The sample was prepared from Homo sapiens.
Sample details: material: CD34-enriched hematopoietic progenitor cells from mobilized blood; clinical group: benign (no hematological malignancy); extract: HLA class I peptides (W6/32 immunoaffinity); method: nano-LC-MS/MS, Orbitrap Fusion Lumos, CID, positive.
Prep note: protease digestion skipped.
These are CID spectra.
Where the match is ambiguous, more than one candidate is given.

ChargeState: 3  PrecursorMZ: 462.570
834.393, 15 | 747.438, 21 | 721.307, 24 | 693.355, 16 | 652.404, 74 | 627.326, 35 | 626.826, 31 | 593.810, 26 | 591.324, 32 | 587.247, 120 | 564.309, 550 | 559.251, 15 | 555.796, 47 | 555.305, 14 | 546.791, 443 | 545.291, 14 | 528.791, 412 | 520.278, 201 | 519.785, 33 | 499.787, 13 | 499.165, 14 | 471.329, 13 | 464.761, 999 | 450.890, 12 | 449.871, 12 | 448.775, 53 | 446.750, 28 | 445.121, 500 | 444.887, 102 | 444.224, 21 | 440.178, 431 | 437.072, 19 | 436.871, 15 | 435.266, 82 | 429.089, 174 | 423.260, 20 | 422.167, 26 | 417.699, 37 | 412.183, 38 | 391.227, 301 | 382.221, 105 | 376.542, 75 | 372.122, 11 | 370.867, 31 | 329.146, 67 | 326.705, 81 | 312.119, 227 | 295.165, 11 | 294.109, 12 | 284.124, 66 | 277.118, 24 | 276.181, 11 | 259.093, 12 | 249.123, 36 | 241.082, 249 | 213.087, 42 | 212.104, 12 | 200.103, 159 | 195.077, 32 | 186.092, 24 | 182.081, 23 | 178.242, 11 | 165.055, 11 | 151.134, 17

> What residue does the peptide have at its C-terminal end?
Tyrosine (Y).

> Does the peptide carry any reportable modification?
None to report.

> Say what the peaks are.
182.081  y_1
295.165  y_2
423.260  y_3
276.181  y_4++
652.404  y_5
326.705  y_5++
391.227  y_6++
464.761  y_7++
528.791  y_8++
564.309  y_9++
376.542  y_9+++
259.093  b_2
382.221  y_6-H2O++
519.785  y_8-H2O++
520.278  y_8-NH3++
555.305  y_9-H2O++
555.796  y_9-NH3++
241.082  b_2-H2O
312.119  b_3-H2O
440.178  b_4-H2O
587.247  b_5-H2O
593.810  b_10-H2O++
693.355  precursor++
200.103  int(AQ)
249.123  int(FE-CO)
277.118  int(FE)
329.146  int(EAQ)
471.329  int(TKKL)

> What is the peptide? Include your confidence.
EEAQFETKKLY, confident, 99%